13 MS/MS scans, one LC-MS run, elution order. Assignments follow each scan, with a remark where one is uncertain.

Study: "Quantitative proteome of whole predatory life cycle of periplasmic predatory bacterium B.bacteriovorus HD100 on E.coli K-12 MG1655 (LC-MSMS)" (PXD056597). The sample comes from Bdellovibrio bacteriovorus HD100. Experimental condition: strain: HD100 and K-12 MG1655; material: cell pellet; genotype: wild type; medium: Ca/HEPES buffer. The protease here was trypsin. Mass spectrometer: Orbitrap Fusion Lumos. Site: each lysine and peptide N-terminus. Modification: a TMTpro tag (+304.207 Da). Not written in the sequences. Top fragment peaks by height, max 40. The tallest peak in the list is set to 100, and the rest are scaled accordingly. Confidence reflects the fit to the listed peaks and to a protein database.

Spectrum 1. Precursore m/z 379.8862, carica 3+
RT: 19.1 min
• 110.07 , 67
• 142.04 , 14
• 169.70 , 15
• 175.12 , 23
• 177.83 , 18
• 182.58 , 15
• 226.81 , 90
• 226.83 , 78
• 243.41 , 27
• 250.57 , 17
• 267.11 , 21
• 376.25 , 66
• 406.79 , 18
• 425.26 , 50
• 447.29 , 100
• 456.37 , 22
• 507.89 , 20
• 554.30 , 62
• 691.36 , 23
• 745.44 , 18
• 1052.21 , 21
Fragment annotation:
immonium H 110.07
y1 175.12
internal HE 267.11
b1 376.25
y3 425.26
b2 447.29
y4 554.30
y5 691.36
Matches: {"AAHEHIR": 0.98}

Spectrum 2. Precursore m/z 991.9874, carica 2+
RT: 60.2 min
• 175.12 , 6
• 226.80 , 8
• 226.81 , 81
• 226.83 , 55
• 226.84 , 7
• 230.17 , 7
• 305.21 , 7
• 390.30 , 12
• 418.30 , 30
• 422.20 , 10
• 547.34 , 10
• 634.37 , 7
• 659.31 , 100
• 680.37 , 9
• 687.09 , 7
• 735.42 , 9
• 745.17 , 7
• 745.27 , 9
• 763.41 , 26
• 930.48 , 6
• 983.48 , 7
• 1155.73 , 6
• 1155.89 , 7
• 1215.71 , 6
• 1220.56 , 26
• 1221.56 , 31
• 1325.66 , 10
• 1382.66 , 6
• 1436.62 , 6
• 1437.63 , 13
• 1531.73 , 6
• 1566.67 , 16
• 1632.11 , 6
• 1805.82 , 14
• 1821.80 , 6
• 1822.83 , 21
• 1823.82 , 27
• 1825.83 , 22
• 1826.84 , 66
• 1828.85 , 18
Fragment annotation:
y1 175.12
cleaved tag 305.21
a1 390.30
b1 418.30
y3-17 422.20
b2 547.34
b3 634.37
y5 659.31
a4 735.42
b4 763.41
y10 1220.56
y10 M+1 1221.56
y12 1436.62
Matches: {"IESEPSYVDGYYTR": 0.90}

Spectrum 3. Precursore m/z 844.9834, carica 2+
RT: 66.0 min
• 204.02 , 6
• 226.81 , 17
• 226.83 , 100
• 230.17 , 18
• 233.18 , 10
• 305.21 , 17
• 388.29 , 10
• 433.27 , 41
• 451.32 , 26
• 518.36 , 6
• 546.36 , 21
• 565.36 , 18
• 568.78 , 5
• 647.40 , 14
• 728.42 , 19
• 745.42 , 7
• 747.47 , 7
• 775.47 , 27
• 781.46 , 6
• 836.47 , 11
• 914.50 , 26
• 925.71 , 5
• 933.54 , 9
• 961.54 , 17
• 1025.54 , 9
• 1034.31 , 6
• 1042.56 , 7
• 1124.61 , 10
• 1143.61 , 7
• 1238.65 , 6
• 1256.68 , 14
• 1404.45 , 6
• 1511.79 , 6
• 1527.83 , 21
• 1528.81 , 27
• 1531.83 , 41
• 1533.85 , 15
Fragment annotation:
cleaved tag 305.21
b1 433.27
y1 451.32
a2 518.36
b2 546.36
y2 565.36
b3 647.40
y3 728.42
a4 747.47
b4 775.47
precursor-17(2+) 836.47
y4 914.50
a5 933.54
b5 961.54
y5-17 1025.54
y5 1042.56
b6 1124.61
y6 1143.61
b7 1238.65
Matches: {"QLTQWYNK": 0.99}

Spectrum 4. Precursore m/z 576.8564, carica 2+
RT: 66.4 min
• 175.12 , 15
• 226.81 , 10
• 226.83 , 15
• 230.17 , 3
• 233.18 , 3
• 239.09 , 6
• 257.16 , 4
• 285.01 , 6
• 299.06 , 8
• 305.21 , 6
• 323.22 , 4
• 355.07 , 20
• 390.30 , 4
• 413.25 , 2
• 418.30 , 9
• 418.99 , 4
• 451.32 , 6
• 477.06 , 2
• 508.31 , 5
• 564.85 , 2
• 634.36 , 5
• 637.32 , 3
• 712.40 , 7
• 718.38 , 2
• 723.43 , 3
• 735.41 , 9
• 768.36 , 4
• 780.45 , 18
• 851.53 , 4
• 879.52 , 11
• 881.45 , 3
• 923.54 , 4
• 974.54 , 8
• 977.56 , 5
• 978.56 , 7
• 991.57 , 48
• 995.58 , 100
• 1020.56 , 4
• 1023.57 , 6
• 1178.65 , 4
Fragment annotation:
y1 175.12
y2-17 257.16
cleaved tag 305.21
a1 390.30
y4-17 413.25
b1 418.30
y6 634.36
y7-17 718.38
b4 723.43
y7 735.41
b5 780.45
a6 851.53
b6 879.52
Matches: {"ITGFGVVR": 0.99}

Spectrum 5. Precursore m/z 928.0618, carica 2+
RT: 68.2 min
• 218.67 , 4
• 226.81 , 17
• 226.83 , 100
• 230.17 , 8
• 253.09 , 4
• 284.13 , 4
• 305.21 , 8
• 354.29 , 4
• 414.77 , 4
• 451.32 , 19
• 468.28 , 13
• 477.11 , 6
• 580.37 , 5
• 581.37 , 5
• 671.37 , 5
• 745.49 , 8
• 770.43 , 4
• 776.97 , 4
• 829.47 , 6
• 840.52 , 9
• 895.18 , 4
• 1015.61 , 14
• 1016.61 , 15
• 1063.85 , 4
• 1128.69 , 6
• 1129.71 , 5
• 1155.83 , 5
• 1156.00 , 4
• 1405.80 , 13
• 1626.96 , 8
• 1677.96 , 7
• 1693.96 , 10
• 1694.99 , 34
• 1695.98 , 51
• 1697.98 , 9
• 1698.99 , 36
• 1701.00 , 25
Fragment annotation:
cleaved tag 305.21
y1 451.32
b1 468.28
y2 580.37
y4 840.52
b3 1015.61
b3 M+1 1016.61
b4 1128.69
Matches: {"YKDLFEK": 0.90}

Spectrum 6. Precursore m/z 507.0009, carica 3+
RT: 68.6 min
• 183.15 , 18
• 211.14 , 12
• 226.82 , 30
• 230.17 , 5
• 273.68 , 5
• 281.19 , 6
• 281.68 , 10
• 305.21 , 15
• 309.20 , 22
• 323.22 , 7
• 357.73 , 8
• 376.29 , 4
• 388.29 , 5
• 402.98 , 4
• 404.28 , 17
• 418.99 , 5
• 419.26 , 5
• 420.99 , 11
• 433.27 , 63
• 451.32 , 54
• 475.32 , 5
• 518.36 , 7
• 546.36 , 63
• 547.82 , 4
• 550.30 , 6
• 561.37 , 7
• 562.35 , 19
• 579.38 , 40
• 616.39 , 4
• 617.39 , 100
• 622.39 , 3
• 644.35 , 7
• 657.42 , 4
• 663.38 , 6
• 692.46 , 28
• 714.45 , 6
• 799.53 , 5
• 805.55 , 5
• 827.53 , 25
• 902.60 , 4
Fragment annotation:
internal PI-28 183.15
internal PI 211.14
y2-17(2+) 281.68
cleaved tag 305.21
b1 433.27
y1 451.32
a2 518.36
b2 546.36
y2-18 561.37
y2-17 562.35
y2 579.38
b3 617.39
y3 692.46
b4 714.45
a5 799.53
y4 805.55
b5 827.53
y5 902.60
Matches: {"QIAPILQK": 0.99}

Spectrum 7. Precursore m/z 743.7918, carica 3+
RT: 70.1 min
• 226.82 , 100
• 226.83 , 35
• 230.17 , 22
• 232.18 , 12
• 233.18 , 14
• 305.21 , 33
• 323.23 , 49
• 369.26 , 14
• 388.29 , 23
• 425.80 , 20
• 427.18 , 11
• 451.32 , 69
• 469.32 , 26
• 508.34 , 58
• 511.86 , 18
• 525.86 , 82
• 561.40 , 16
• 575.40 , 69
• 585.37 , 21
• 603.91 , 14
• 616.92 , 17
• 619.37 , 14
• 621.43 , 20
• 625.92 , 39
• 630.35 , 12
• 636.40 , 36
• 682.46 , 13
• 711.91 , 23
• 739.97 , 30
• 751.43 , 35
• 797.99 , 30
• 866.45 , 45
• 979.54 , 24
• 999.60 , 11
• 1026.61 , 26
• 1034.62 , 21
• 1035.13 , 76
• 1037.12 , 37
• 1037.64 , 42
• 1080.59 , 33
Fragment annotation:
cleaved tag 305.21
b1(2+) 369.26
b2(2+) 425.80
y1 451.32
b3(2+) 469.32
y2 508.34
b4(2+) 525.86
b5(2+) 575.40
b6-18(2+) 616.92
y3-17 619.37
b6(2+) 625.92
y3 636.40
b7(2+) 682.46
b8(2+) 739.97
y4 751.43
y5 866.45
y6 979.54
y7 1080.59
Matches: {"KISLVTLDDQGK": 0.99}

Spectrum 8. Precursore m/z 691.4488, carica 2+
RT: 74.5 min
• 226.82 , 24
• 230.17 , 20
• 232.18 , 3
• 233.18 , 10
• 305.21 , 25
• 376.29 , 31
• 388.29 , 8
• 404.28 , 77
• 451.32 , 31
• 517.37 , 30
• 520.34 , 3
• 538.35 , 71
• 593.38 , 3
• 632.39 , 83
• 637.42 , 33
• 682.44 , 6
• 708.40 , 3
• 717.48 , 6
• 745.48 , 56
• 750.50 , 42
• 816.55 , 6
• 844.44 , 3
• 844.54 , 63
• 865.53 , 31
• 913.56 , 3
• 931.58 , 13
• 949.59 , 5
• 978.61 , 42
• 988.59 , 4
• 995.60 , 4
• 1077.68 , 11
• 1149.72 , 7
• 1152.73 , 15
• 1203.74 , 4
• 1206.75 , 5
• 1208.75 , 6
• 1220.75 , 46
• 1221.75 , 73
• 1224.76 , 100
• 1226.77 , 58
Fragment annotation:
cleaved tag 305.21
a1 376.29
b1 404.28
y1 451.32
b2 517.37
y2-18 520.34
y2 538.35
b3 632.39
y3 637.42
precursor-18(2+) 682.44
a4 717.48
b4 745.48
y4 750.50
a5 816.55
b5 844.54
y5 865.53
b6-18 913.56
b6 931.58
y6 978.61
Matches: {"VIDLVSK": 0.75, "VIDIVSK": 0.25}
I/L variants: identical fragment masses.

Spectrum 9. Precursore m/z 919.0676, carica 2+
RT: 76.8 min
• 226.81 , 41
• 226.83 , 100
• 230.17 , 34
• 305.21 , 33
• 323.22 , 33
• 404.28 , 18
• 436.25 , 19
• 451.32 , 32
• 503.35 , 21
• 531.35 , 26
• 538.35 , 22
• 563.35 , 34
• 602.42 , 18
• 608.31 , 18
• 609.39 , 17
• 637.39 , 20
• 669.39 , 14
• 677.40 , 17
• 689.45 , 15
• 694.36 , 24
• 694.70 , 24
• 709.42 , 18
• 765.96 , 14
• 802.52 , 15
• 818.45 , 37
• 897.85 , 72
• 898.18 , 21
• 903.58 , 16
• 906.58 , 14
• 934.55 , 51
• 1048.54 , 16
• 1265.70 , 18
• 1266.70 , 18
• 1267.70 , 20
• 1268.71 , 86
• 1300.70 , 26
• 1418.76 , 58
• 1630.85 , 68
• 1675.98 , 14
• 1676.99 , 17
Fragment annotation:
cleaved tag 305.21
b1 404.28
y1 451.32
b2 503.35
b3 602.42
b4 689.45
b5 802.52
b6 903.58
y6 934.55
Matches: {"VVVSLTPSGLEK": 0.99}
Likely co-fragmented peptide: GLM[+15.9949]AKPDGSIIETPITANFR, 3+, precursor 919.18. Ions: y5 608.31, y7 818.45, y13 1418.76, y15 1630.85

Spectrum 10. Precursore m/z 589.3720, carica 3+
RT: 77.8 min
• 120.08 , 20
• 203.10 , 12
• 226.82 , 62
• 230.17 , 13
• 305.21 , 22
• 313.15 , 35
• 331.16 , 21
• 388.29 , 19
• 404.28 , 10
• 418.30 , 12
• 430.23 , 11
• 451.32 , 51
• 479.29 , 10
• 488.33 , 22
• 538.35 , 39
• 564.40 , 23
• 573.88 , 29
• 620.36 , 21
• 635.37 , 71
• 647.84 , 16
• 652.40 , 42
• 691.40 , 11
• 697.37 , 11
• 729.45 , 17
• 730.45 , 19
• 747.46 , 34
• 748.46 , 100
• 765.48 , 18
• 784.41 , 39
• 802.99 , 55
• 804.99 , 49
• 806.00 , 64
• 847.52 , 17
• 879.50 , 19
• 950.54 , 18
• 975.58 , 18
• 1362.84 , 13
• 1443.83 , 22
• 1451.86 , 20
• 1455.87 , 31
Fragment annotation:
cleaved tag 305.21
b1 404.28
y7(2+) 573.88
b3 620.36
b4 691.40
y9 1362.84
Matches: {"VTDALIEKLR": 0.90}

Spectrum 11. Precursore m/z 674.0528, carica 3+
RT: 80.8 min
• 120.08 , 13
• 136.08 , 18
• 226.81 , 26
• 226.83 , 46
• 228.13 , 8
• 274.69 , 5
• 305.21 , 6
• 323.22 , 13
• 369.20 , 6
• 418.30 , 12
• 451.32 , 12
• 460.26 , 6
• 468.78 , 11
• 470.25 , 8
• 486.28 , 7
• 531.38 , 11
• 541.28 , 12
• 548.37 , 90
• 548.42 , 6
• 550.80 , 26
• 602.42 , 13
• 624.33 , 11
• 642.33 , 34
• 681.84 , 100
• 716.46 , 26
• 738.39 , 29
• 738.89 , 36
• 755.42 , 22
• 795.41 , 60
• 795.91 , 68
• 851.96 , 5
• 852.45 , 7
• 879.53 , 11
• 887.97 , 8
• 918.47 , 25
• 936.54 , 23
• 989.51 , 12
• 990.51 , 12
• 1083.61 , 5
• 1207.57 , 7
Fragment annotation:
immonium F 120.08
immonium Y 136.08
y2(2+) 274.69
cleaved tag 305.21
b1 418.30
y1 451.32
y5-18(2+) 460.26
b2 531.38
y2 548.37
b3 602.42
b4 716.46
b5 879.53
b6 936.54
b7 1083.61
Matches: {"IIANYGFM[+15.9949]EIPK": 0.99}

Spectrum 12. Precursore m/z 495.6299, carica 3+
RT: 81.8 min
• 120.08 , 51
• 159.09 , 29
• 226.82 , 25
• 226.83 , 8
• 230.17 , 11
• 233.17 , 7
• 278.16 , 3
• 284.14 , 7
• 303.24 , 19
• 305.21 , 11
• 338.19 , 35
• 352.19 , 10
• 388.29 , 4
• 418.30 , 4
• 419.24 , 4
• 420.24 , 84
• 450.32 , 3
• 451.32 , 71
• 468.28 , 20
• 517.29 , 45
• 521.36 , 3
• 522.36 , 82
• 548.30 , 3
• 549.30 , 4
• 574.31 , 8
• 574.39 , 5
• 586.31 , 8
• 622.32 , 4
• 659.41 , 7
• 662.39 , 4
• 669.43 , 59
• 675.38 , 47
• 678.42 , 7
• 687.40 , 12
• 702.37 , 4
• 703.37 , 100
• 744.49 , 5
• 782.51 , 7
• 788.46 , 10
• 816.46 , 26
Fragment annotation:
immonium F 120.08
immonium W 159.09
internal PW 284.14
cleaved tag 305.21
b1 420.24
y1 451.32
b2 517.29
y2 522.36
y3 669.43
a3 675.38
b3 703.37
y4 782.51
a4 788.46
b4 816.46
Matches: {"DPWLFAK": 0.98}

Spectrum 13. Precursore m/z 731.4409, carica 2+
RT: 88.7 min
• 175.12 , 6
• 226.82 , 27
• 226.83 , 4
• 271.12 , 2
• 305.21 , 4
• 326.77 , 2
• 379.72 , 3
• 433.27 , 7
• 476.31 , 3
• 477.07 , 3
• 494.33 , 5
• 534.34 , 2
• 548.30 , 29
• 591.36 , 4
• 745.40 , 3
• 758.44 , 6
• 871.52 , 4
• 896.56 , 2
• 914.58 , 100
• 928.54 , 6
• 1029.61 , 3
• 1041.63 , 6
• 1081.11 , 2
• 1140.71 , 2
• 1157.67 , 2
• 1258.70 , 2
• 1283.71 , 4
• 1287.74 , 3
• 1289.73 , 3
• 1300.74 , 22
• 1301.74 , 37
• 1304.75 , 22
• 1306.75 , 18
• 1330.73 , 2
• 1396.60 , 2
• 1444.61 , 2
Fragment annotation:
y1 175.12
cleaved tag 305.21
b1 433.27
internal PLLGL 494.33
y4 534.34
b2 548.30
y5 591.36
b4 758.44
b5 871.52
y8 914.58
b6 928.54
y9 1029.61
b7 1041.63
Matches: {"QDPLLGLVFR": 0.99}